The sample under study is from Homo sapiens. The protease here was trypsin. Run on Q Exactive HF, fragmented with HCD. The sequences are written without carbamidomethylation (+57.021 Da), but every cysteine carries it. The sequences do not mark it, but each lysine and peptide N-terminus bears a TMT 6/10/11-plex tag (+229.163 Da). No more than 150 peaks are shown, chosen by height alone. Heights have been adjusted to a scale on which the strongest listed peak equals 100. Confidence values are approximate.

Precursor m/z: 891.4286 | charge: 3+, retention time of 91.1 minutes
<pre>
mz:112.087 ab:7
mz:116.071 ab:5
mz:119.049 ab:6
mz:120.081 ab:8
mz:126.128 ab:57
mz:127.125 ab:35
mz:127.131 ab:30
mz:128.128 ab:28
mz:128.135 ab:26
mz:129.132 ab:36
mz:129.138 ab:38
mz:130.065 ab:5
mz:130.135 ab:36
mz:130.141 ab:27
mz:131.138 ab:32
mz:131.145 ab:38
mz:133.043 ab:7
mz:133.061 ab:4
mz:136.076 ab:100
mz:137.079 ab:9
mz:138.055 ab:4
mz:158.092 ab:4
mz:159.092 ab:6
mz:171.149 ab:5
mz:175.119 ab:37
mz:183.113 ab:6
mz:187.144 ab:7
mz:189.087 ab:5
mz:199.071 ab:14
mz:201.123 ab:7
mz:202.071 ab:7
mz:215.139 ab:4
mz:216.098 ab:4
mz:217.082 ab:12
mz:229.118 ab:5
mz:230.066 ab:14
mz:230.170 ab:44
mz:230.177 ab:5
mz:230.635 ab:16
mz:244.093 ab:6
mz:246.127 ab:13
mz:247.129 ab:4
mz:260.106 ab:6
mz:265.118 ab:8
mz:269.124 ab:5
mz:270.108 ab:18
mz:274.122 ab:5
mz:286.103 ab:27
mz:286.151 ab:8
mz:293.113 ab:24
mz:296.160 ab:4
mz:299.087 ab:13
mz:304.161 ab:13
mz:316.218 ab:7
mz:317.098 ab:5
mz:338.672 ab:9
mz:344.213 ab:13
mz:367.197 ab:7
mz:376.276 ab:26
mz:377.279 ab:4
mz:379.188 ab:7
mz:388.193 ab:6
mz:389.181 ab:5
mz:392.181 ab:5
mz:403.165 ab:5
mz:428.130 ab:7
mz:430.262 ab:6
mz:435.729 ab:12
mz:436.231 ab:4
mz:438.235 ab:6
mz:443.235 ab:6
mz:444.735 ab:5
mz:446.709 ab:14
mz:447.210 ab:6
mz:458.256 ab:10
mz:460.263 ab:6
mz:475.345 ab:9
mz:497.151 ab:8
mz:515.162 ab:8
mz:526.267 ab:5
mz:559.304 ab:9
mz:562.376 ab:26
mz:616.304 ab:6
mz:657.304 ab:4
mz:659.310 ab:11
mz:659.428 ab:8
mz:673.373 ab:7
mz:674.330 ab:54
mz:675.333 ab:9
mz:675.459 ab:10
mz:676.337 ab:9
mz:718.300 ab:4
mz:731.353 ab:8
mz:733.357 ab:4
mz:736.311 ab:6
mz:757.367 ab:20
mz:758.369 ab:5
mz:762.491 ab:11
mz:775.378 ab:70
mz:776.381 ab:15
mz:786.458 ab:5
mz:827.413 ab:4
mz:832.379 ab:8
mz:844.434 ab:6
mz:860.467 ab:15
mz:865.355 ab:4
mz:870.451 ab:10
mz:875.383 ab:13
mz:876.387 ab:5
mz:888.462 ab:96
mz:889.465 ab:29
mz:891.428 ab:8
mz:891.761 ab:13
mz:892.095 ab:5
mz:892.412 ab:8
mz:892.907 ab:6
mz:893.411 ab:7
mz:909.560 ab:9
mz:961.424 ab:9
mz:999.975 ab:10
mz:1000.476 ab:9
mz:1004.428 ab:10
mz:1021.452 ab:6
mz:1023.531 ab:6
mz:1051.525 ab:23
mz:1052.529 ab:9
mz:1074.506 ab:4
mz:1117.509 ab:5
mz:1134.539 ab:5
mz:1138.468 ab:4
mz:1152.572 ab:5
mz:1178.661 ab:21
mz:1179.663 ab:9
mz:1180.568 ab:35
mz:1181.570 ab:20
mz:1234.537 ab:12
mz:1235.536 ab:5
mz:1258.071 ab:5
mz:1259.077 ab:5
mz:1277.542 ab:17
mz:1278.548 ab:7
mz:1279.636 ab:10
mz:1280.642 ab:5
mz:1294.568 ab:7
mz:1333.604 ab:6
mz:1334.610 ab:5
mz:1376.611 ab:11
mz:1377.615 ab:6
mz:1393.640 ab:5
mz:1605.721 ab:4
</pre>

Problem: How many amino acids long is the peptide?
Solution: The peptide has 20 residues.

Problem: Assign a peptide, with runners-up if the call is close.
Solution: NNTDTLYEVVCLESESERER
Chance of being right: 0.99
Next best: nothing close

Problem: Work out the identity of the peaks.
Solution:
Imm-R-17 112.087
reporter ion 126.128
reporter ion 127.125
reporter ion 127.131
reporter ion 128.128
reporter ion 128.135
reporter ion 129.132
reporter ion 129.138
reporter ion 130.135
reporter ion 130.141
reporter ion 131.138
reporter ion 131.145
Imm-C(cam) 133.043
Imm-Y 136.076
Imm-Y 13C 137.079
y1-17 158.092
y1 175.119
TL-28 internal 187.144
TD-28 internal 189.087
TD-18 internal 199.071
EV-28 internal 201.123
TL internal 215.139
NT internal 216.098
TD internal 217.082
EV internal 229.118
tag ion 230.170
y3^2 230.635
CL-28 internal 246.127
CL-28 internal 13C 247.129
VC internal 260.106
YE-28 internal 265.118
CL internal 274.122
y2-18 286.151
YE internal 293.113
y2 304.161
a1 316.218
y5^2 338.672
b1 344.213
YEV internal 392.181
CLE internal 403.165
a2 430.262
y3-17 443.235
y7^2 446.709
y7^2 13C 447.210
b2 458.256
y3 460.263
b3 559.304
b4-17 657.304
y5-17 659.310
b4 674.330
b4 13C 675.333
b5-18 757.367
b5-18 13C 758.369
b5 775.378
b5 13C 776.381
a6 860.467
b6-18 870.451
y7-17 875.383
y7-17 13C 876.387
b6 888.462
b6 13C 889.465
precursor^3 891.428
precursor^3 13C 891.761
precursor^3 13C2 892.095
y16^2 999.975
y16^2 13C 1000.476
y8-17 1004.428
y8 1021.452
a7 1023.531
b7 1051.525
b7 13C 1052.529
y9-17 1117.509
y9 1134.539
a8 1152.572
b8 1180.568
b8 13C 1181.570
y10-17 1277.542
y10-17 13C 1278.548
b9 1279.636
b9 13C 1280.642
y10 1294.568
y11-17 1376.611
y11-17 13C 1377.615
y11 1393.640

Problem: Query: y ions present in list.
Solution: y1, y2, y3, y5, y7, y8, y9, y10, y11 and y16.

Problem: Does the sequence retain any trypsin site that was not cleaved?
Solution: 1 skipped, after R18.

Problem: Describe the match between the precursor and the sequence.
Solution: The calculated m/z comes out at 891.4272, for an error of +1.5 ppm.

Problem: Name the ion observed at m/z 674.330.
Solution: The ion b4 gives the peak at m/z 674.330; it corresponds to the first 4 residues (NNTD), charge 1+.